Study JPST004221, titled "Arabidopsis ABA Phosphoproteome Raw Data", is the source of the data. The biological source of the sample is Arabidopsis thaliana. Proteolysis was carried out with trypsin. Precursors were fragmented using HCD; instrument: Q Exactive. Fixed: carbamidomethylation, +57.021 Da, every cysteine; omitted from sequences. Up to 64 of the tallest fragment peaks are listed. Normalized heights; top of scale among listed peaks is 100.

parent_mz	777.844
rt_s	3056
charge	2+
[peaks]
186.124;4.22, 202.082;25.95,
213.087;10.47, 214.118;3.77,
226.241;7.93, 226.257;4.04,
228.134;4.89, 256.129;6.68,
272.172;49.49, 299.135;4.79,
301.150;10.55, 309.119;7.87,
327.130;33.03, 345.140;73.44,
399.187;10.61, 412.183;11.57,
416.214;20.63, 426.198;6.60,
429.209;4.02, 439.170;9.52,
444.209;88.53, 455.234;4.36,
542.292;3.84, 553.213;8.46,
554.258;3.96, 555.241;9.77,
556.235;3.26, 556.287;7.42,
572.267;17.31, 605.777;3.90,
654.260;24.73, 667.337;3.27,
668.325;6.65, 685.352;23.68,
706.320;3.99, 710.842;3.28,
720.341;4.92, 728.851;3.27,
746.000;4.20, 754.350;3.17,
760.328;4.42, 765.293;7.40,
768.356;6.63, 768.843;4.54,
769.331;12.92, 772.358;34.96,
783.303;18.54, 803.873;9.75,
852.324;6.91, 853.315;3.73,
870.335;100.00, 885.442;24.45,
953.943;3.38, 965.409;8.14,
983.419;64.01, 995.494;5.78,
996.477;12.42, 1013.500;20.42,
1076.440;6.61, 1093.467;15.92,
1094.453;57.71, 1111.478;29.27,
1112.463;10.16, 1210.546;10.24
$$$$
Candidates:
1. (ac)-TSNVQLSETNS(ph)PR: 99%
PTMs: acetylation on the N-terminus and phosphorylation on S11; Theoretical neutral mass: 1553.6723 Da; Protein: Vacuolar iron transporter homolog 2.1 (VTL5, Q9LSF6); Taxon: Arabidopsis thaliana; Observed mass: 1553.673 Da; Order not fixed by the main ion series: S2-N3, P12-R13
Ions assigned:
186.124	internal NV-CO
202.082	internal SN
213.087	b2-H2O
214.118	internal NV
228.134	internal VQ
272.172	y2
301.150	internal SNV
327.130	b3-H2O
345.140	b3
416.214	a4
426.198	b4-H2O
429.209	internal SNVQ
439.170	y3
444.209	b4
455.234	y4-H3PO4
553.213	y4
554.258	b5-H2O
555.241	b5-NH3
556.287	y5-H3PO4
572.267	b5
605.777	y10++
654.260	y5
667.337	b6-H2O
668.325	b6-NH3
685.352	b6
706.320	y12++
728.851	p-H3PO4++
765.293	y6-H2O
768.843	p-H2O++
769.331	p-NH3++
772.358	y7-H3PO4
783.303	y6
852.324	y7-H2O
853.315	y7-NH3
870.335	y7
885.442	y8-H3PO4
965.409	y8-H2O
983.419	y8
1013.500	y9-H3PO4
1093.467	y9-H2O
1094.453	y9-NH3
1111.478	y9
1210.546	y10